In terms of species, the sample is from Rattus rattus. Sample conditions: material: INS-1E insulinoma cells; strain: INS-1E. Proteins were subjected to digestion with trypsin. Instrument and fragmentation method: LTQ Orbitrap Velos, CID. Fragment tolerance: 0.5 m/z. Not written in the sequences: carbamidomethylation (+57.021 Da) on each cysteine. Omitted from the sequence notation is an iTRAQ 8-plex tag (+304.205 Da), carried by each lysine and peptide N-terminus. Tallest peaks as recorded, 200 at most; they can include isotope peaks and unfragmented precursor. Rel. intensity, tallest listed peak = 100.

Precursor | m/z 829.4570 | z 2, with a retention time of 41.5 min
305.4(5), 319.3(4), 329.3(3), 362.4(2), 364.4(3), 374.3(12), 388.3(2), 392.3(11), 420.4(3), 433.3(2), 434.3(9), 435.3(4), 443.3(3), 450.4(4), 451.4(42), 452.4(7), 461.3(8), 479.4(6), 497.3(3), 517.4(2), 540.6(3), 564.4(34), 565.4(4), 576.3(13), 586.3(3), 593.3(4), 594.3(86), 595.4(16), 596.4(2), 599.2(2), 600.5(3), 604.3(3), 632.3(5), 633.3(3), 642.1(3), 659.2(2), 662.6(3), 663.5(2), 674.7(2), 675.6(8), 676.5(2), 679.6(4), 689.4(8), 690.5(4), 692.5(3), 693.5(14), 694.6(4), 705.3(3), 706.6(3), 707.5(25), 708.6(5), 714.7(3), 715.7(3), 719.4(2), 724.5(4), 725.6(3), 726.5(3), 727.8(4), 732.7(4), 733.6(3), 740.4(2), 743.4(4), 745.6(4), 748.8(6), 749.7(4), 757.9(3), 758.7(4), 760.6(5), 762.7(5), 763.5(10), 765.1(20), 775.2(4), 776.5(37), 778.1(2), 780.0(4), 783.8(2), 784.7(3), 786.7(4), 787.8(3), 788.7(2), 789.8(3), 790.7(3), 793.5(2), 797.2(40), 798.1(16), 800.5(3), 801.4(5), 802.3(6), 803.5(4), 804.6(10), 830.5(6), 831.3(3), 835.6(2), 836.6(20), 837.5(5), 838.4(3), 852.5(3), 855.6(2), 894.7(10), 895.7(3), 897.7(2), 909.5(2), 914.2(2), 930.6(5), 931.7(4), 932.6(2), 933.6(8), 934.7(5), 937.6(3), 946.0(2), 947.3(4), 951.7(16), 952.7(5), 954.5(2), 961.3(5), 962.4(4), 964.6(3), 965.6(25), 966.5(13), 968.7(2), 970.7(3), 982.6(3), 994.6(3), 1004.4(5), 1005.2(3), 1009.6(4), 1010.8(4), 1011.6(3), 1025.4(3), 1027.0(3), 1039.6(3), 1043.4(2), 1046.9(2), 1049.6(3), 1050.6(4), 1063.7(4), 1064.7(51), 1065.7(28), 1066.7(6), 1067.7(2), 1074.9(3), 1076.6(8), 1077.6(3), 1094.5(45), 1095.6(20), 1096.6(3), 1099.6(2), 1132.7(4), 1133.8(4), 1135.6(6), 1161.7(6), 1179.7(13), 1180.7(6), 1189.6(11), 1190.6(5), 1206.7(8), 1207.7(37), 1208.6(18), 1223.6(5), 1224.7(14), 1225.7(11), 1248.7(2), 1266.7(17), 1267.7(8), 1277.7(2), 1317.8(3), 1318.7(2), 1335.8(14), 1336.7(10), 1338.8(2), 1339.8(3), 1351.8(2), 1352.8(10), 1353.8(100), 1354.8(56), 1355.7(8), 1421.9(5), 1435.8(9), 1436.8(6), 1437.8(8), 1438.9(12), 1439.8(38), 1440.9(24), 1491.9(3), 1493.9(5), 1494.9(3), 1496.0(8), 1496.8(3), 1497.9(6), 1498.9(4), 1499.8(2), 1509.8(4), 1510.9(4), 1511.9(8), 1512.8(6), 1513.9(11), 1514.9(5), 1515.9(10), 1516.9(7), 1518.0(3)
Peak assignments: y2 +LK at 564.4, y3 +E at 693.5, y5 +EE at 951.7, y6 +L at 1064.7, y7 +D at 1179.7, y8 +S at 1266.7, b1 +S at 392.3, b2 +S at 479.4, b3 +D at 594.3, b4 +L at 707.5, b5 +E at 836.6, b6 +E at 965.6, b7 +E at 1094.5, b8 +L at 1207.7, y1-H2O at 433.3, y1-NH3 at 434.3, y4-H2O at 804.6, y8-H2O at 1248.7, b2-H2O at 461.3, b3-H2O at 576.3, b4-H2O at 689.4, b8-H2O at 1189.6, a1 at 364.4, y1 or a2 at 451.4, y2 isotope at 565.4, b3 isotope at 595.4, b4-H2O isotope at 690.5, y3 isotope at 694.6, b4 isotope at 708.6, b5 isotope at 837.5, y5 isotope at 952.7, b6 isotope at 966.5, y6 isotope at 1065.7, b7 isotope at 1095.6, y7 isotope at 1180.7, b8-H2O isotope at 1190.6, b8 isotope at 1208.6, y8 isotope at 1267.7
Sequences that fit:
- SSDLEEELK 99%
Modified residues: only the fixed ones | Molecular formula: C57[13C]14H120N16[15N]2O26 | Calculated monoisotopic mass: 1656.9032 Da | Precursor mass error: -2.2 ppm | Matched intensity: 39% | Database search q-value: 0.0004 | Protein: Tropomyosin alpha-4 chain (Tpm4, P09495) | Protein positions: 154-162 | Neutral mass: 1656.899 Da